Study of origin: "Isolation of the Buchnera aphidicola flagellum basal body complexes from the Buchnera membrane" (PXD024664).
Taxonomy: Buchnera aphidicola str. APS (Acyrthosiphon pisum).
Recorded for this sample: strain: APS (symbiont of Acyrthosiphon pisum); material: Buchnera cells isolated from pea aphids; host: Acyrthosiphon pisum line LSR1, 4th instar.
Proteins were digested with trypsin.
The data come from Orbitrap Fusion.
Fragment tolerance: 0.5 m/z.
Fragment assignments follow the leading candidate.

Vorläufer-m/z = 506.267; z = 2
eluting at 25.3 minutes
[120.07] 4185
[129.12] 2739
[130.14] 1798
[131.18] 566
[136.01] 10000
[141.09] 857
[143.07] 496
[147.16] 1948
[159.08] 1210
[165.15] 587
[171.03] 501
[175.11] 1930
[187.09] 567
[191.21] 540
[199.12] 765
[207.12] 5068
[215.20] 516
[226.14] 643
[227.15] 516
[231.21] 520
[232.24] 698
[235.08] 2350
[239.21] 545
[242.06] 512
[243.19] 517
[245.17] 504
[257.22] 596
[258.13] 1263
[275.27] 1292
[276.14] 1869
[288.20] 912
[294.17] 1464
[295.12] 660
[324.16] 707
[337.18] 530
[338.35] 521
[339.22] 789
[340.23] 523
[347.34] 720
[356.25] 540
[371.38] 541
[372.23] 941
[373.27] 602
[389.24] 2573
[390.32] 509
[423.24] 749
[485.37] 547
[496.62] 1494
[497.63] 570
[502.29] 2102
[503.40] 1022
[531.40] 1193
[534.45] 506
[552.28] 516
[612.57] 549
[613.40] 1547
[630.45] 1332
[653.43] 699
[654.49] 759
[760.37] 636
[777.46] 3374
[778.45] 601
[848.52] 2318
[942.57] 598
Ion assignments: 147.16 [y1], 275.27 [y2], 389.24 [y3], 502.29 [y4], 630.45 [y5], 777.46 [y6], 848.52 [y7], 235.08 [b2], 129.12 [y1-H2O], 257.22 [y2-H2O], 258.13 [y2-NH3], 372.23 [y3-NH3], 485.37 [y4-NH3], 613.40 [y5-NH3], 760.37 [y6-NH3], 207.12 [a2], 120.07 [immonium F], 390.32 [y3 iso1], 778.45 [y6 iso1]
Best candidate: YAFQLNQK (99%)
Modified residues: none
Molecular formula: C47H70N12O13
Theoretical neutral mass: 1010.5185 Da
Bond coverage: 7 of 7
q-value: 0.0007
Source protein: Diaminopimelate decarboxylase (lysA, P57513)
Protein positions: 207-214
Measured neutral mass: 1010.519 Da
Order not shown by the fragments: none